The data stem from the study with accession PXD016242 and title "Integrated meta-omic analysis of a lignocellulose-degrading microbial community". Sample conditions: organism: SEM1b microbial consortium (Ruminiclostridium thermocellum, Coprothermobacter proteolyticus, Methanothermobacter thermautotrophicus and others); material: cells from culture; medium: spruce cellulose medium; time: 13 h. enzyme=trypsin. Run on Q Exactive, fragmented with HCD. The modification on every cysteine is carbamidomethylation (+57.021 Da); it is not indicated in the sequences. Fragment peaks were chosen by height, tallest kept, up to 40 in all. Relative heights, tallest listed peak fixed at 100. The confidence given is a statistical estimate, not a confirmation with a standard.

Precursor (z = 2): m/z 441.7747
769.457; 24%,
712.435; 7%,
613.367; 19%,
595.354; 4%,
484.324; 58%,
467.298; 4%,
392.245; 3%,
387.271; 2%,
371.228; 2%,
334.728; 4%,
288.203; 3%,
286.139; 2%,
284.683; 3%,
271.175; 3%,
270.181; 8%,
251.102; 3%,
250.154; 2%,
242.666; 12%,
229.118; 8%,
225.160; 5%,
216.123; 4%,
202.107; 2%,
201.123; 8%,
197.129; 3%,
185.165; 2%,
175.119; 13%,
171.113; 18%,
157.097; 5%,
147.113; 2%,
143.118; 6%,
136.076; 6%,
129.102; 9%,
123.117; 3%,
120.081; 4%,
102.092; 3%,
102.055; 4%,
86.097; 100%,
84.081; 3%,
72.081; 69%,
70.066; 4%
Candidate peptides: no reliable match
Observed mass: 881.535 Da